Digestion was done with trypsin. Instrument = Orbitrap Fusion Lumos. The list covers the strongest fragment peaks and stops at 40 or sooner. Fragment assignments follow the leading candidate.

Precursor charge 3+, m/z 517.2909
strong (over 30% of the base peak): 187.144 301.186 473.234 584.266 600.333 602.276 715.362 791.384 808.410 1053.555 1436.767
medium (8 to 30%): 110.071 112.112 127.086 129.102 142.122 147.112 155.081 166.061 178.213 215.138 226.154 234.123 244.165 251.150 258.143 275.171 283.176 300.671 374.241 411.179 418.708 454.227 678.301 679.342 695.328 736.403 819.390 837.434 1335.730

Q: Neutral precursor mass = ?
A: From (m/z − 1.00728) × 3 we get 1548.851 Da.

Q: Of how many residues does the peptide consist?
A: Peptide length = 14 residues.

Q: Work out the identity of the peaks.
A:
147.112,y1
275.171,y2
374.241,y3
600.333,y5
300.671,y5²⁺
715.362,y6
1053.555,y9
1335.730,y12
1436.767,y13
215.138,b2
129.102,y1-H2O
258.143,y2-NH3
187.144,a2
244.165,a3
283.176,internal-GPK
454.227,internal-PLQD

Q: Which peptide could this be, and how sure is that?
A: ITGPKPLQDPEVQK (99%)